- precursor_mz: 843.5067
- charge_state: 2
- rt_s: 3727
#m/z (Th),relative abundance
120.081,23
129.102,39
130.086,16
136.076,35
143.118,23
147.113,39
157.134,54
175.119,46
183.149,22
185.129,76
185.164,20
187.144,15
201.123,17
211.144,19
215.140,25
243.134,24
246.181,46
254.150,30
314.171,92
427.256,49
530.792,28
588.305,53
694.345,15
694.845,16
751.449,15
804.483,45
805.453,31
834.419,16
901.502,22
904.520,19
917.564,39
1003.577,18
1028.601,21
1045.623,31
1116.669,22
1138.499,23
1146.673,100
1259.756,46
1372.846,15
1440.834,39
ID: ALELLTQISTK(me)IDVK (confidence 0.50); or ALELLTQISTKID(me)VK (confidence 0.35)
Peak assignments, taking the likeliest candidate: 129.102 y1-H2O; 130.086 y1-NH3; 147.113 y1; 157.134 a2; 185.129 b2; 187.144 int. LT-CO; 201.123 int. IS; 215.140 int. LT; 243.134 int. LE; 246.181 y2; 314.171 b3; 427.256 b4; 751.449 y13^2+; 804.483 y7; 917.564 y8; 1028.601 y9-NH3; 1045.623 y9; 1146.673 y10; 1259.756 y11; 1372.846 y12; 1440.834 b13

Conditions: Sample details: organism: Metallosphaera javensis; material: whole cells; treatment: none (host monoculture). Proteolysis was carried out with trypsin. The instrument was Orbitrap Exploris 480, and the fragmentation method was HCD.